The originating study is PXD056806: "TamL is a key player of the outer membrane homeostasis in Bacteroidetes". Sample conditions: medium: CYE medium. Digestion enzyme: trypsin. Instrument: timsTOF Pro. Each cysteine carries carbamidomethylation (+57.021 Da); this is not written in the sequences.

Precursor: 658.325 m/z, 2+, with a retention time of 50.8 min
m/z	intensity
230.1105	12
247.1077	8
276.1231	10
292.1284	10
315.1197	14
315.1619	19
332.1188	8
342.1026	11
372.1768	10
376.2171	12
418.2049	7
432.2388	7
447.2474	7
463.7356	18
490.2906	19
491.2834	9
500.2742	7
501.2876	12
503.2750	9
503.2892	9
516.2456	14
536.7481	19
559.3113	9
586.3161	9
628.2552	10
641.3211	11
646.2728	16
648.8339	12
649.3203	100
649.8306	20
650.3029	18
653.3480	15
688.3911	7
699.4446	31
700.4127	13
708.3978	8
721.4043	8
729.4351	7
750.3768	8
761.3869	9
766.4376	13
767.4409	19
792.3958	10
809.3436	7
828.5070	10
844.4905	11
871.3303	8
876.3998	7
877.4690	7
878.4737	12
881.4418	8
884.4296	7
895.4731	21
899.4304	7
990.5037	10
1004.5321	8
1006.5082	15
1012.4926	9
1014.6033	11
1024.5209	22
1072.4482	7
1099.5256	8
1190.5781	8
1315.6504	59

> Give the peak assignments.
490.29 = y4, 653.35 = y5 +Y, 766.44 = y6 +L, 895.47 = y7 +E, 1024.52 = y8 +E, 292.13 = b2 +QY, 877.47 = y7-H2O, 1006.51 = y8-H2O, 646.27 = b5-NH3, 809.34 = b6-NH3, 649.32 = parent-H2O^2, 372.18 = EEL internal, 491.28 = LYTL internal

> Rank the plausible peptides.
QYEELYTLEK
Reliability: confident, 99%

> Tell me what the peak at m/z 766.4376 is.
Ion y6 is the peak at m/z 766.4376: the last 6 residues (LYTLEK), charge 1+.